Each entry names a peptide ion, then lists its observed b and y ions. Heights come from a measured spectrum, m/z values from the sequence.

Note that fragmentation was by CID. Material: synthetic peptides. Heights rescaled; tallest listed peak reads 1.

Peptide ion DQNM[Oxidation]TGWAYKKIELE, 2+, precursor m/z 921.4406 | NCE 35
mz[358.1357] = 0.04 (b3),
mz[390.1871] = 0.02 (y3),
mz[497.2844] = 0.01 (y8^2),
mz[503.2711] = 0.03 (y4),
mz[505.1711] = 0.07 (b4),
mz[590.3240] = 0.03 (y9^2),
mz[606.2188] = 0.04 (b5),
mz[618.8348] = 0.03 (y10^2),
mz[631.3661] = 0.27 (y5),
mz[663.2403] = 0.03 (b6),
mz[669.3586] = 0.09 (y11^2),
mz[670.3086] = 0.08 (b11^2),
mz[726.8506] = 0.34 (b12^2),
mz[742.8763] = 0.08 (y12^2),
mz[759.4611] = 0.47 (y6),
mz[791.3719] = 0.67 (b13^2),
mz[799.8978] = 0.27 (y13^2),
mz[847.9140] = 0.85 (b14^2),
mz[849.3196] = 0.12 (b7),
mz[863.9271] = 1.00 (y14^2),
mz[993.5615] = 0.25 (y8),
mz[1083.4200] = 0.15 (b9),
mz[1179.6409] = 0.11 (y9),
mz[1211.5150] = 0.06 (b10),
mz[1236.6624] = 0.15 (y10),
mz[1337.7100] = 0.19 (y11),
mz[1339.6100] = 0.18 (b11),
mz[1452.6940] = 0.14 (b12),
mz[1484.7454] = 0.01 (y12),
mz[1581.7366] = 0.03 (b13),
mz[1598.7883] = 0.03 (y13)

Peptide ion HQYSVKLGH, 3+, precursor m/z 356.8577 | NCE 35
mz[156.0768] = 0.32 (y1),
mz[213.0982] = 0.22 (y2),
mz[227.6423] = 0.14 (y4^2),
mz[258.6137] = 0.13 (b4^2),
mz[266.1248] = 0.17 (b2),
mz[277.1765] = 0.10 (y5^2),
mz[308.1479] = 0.04 (b5^2),
mz[320.6925] = 0.05 (y6^2),
mz[326.1823] = 0.53 (y3),
mz[402.2242] = 0.18 (y7^2),
mz[429.1881] = 0.29 (b3),
mz[454.2773] = 0.53 (y4),
mz[457.2481] = 1.00 (b8^2),
mz[466.2534] = 0.42 (y8^2),
mz[516.2201] = 0.28 (b4),
mz[553.3456] = 0.12 (y5),
mz[615.2885] = 0.14 (b5),
mz[640.3777] = 0.06 (y6),
mz[743.3835] = 0.01 (b6)

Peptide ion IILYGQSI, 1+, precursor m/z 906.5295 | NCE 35
mz[340.2595] = 0.14 (b3),
mz[347.1925] = 0.05 (y3),
mz[404.2140] = 0.06 (y4),
mz[503.3228] = 0.22 (b4),
mz[560.3442] = 0.13 (b5),
mz[567.2773] = 0.70 (y5),
mz[680.3614] = 1.00 (y6),
mz[688.4028] = 0.93 (b6),
mz[775.4349] = 0.79 (b7),
mz[793.4454] = 0.06 (y7)

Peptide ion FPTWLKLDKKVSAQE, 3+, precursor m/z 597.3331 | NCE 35
mz[245.1284] = 0.08 (b2),
mz[276.1190] = 0.01 (y2),
mz[346.1761] = 0.03 (b3),
mz[395.2269] = 0.10 (y7^2),
mz[434.1881] = 0.03 (y4),
mz[452.7404] = 0.03 (y8^2),
mz[501.2764] = 0.06 (b8^2),
mz[509.2824] = 0.04 (y9^2),
mz[532.2554] = 0.03 (b4),
mz[533.2566] = 0.08 (y5),
mz[565.3239] = 0.05 (b9^2),
mz[573.3299] = 0.05 (y10^2),
mz[629.8719] = 0.14 (y11^2),
mz[645.3395] = 0.03 (b5),
mz[661.3515] = 0.05 (y6),
mz[678.9055] = 0.08 (b11^2),
mz[722.4216] = 0.25 (b12^2),
mz[757.9401] = 0.11 (b13^2),
mz[773.4344] = 1.00 (b6),
mz[789.4465] = 0.08 (y7),
mz[821.9618] = 0.46 (y14^2),
mz[886.5186] = 0.01 (b7),
mz[904.4734] = 0.03 (y8),
mz[1001.5455] = 0.05 (b8),
mz[1017.5575] = 0.01 (y9)

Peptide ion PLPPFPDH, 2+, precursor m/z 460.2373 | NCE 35
mz[156.0768] = 0.01 (y1),
mz[211.1441] = 0.18 (b2),
mz[355.1689] = 1.00 (y6^2),
mz[612.2776] = 0.04 (y5),
mz[709.3304] = 0.55 (y6)

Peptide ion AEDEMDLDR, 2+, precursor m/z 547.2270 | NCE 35
mz[175.1190] = 0.03 (y1),
mz[201.0870] = 0.20 (b2),
mz[290.1459] = 0.09 (y2),
mz[316.1139] = 0.08 (b3),
mz[403.2299] = 0.11 (y3),
mz[445.1565] = 0.14 (b4),
mz[447.1871] = 0.06 (y7^2),
mz[511.7084] = 0.04 (y8^2),
mz[518.2569] = 0.32 (y4),
mz[576.1970] = 0.11 (b5),
mz[649.2974] = 0.34 (y5),
mz[691.2239] = 0.07 (b6),
mz[778.3400] = 0.15 (y6),
mz[804.3080] = 0.06 (b7),
mz[893.3669] = 1.00 (y7),
mz[919.3350] = 0.05 (b8)